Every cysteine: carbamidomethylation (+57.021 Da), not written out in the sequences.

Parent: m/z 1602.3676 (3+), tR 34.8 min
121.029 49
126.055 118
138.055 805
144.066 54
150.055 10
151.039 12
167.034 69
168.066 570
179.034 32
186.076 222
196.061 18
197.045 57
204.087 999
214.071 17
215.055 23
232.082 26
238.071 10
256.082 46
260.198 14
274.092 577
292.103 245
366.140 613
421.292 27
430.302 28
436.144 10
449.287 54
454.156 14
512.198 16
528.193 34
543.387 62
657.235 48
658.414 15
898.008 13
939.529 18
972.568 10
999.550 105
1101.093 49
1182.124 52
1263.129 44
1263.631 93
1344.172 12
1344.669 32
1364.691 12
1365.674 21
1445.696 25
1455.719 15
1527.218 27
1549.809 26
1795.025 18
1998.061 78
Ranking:
#1 VVLHPNYSQVDIGLIK plus an N-glycan near 3010 Da; its composition is open	probable
Precursor neutral mass: 4804.081 Da
Peak assignments: y2 (260.198), y4 (430.302), y5 (543.387), y6 (658.414), y9 (972.568), b4 (449.287), a4 (421.292), HexNAc fragment (138.055), HexNAc fragment (144.066), HexNAc-2H2O (168.066), HexNAc-H2O (186.076), HexNAc (204.087), HexHexNAc (366.140), HexHexNAcFuc (512.198), Hex2HexNAc (528.193), Y0++ (898.008), Y1++ (999.550), Y2++ (1101.093), Y3++ (1182.124), Y5++ (1344.172), Y0 (1795.025), Y5++ isotope (1344.669)

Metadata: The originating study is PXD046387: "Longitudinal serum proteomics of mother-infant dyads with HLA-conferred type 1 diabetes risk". The sample is from Homo sapiens. Conditions of this sample: material: serum; clinical group: HLA-conferred type 1 diabetes risk. Enzyme used for proteolysis: trypsin. Acquired on Q Exactive HF with HCD.